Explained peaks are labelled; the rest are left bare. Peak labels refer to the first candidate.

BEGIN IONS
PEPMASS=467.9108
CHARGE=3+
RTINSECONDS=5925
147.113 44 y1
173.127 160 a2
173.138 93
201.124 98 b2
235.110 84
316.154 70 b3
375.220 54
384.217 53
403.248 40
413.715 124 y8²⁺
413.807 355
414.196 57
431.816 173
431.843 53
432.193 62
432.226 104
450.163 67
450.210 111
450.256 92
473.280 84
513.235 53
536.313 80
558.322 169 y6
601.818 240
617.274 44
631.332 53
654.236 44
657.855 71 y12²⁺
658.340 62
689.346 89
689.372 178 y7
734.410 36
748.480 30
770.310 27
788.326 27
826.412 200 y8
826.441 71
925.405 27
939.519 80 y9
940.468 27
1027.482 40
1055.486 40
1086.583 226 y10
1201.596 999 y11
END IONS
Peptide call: SLDFLHMSGPGIK (very strong)
Calculated mass: 1400.7122 Da; Precursor error: -1.2 ppm; Matched intensity: 49%; Backbone bonds with an ion: 8 of 12; Taxon: Fasciola hepatica; Neutral mass: 1400.711 Da; Residues the ladder does not order: S8-I12

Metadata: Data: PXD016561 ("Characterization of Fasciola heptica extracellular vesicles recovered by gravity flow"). Sample organism: Fasciola hepatica. Extracellular vesicles from 5 h adult worm excretory-secretory culture, concentrated by gravity flow dialysis (1000 kDa) and 0.2 µm filtered; in-solution trypsin digestion, C18 stage tip, nanoLC-ESI-MS/MS on Orbitrap Fusion, Mascot/Scaffold search. Experimental condition: material: extracellular vesicles from excretory-secretory products; time: adult stage, 5 h culture; extract: gravity flow dialysis isolation. Protein cleavage by trypsin.